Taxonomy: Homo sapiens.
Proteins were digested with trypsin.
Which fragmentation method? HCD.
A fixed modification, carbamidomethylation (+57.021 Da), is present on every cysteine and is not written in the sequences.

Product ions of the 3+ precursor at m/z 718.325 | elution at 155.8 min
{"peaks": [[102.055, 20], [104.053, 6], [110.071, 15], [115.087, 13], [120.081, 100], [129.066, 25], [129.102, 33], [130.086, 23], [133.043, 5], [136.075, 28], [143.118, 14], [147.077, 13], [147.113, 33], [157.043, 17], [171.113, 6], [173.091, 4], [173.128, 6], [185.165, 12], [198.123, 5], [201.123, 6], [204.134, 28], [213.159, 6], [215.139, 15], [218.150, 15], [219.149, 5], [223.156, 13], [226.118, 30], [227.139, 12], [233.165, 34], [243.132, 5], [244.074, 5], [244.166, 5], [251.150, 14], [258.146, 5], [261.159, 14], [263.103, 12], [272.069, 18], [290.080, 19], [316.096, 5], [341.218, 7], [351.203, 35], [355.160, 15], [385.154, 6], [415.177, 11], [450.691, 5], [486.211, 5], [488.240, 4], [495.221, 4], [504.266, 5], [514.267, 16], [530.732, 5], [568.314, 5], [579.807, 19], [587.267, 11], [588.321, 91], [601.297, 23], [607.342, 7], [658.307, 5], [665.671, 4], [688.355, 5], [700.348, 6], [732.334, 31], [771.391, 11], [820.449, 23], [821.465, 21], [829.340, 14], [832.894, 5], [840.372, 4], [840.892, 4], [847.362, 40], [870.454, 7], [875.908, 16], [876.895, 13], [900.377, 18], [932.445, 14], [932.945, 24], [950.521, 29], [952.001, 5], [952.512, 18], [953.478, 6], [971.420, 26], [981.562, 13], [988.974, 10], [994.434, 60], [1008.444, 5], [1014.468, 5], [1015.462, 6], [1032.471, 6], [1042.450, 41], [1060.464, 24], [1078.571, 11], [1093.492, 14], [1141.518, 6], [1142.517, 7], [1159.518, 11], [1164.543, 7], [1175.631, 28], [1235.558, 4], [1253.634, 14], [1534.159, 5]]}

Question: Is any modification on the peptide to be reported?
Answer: The answer is no.

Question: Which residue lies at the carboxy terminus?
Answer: K, that is, lysine.

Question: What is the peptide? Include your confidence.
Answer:
* ECLACRGAAAVFDMSYFGK, 99%

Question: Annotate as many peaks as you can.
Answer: [(102.055, "a1"), (104.053, "imm(M)"), (120.081, "imm(F)"), (129.066, "int. GA"), (129.102, "y1-H2O"), (130.086, "y1-NH3"), (133.043, "imm(C(cam))"), (136.075, "imm(Y)"), (143.118, "int. AV-CO"), (147.113, "y1"), (171.113, "int. AV"), (204.134, "y2"), (263.103, "int. FD"), (272.069, "b2-H2O"), (290.080, "b2"), (351.203, "y3"), (385.154, "b3-H2O"), (415.177, "b7-H2O 2+"), (450.691, "b8-H2O 2+"), (486.211, "b9-H2O 2+"), (495.221, "b9 2+"), (514.267, "y4"), (530.732, "b10 2+"), (601.297, "y5"), (732.334, "y6"), (829.340, "b7-H2O"), (840.372, "y15 2+"), (847.362, "b7"), (875.908, "y16 2+"), (900.377, "b8-H2O"), (932.445, "y17 2+"), (932.945, "y17 2+ M+1"), (971.420, "b9-H2O"), (994.434, "y8"), (1032.471, "a10"), (1042.450, "b10-H2O"), (1060.464, "b10"), (1093.492, "y9"), (1141.518, "b11-H2O"), (1142.517, "b11-NH3"), (1159.518, "b11"), (1164.543, "y10"), (1235.558, "y11")]